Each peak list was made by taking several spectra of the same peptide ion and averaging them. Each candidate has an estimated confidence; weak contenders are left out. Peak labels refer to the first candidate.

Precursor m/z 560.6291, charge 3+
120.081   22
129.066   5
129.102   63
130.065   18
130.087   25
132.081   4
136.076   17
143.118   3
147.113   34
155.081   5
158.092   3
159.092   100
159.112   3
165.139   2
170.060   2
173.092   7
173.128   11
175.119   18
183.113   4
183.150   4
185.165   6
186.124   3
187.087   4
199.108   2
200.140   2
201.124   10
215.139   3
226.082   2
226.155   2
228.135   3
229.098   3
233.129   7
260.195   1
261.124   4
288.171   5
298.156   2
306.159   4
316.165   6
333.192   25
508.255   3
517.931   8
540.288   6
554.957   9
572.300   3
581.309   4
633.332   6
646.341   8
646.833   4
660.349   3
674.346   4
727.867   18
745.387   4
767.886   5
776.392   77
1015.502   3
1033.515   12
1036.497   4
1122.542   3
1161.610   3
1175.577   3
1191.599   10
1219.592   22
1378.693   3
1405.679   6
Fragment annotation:
147.113  y1
333.192  y2
1036.497  y8
646.341  y10 2+
727.867  y11 2+
776.392  y12 2+
517.931  y12 3+
226.155  b2
1161.610  b10
581.309  b10 2+
674.346  b11 2+
129.102  y1-H2O
130.087  y1-NH3
316.165  y2-NH3
1175.577  y9-NH3
767.886  y12-NH3 2+
572.300  b10-H2O 2+
554.957  precursor-NH3 3+
229.098  int. PM
233.129  int. PY-CO
261.124  int. PY
136.076  Imm-Y
159.092  Imm-W
646.833  y10 2+ M+1
Peptide: KPYVRPMTSTWWK (confidence 0.99)
Mods: none; Calculated monoisotopic mass: 1678.8654 Da; Explained intensity: 65%; Bonds covered: 7 of 12; Species: Escherichia coli; Order taken from the database: V4-R5, P6-T10

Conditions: The sample material stems from Escherichia coli. Frag. method: HCD.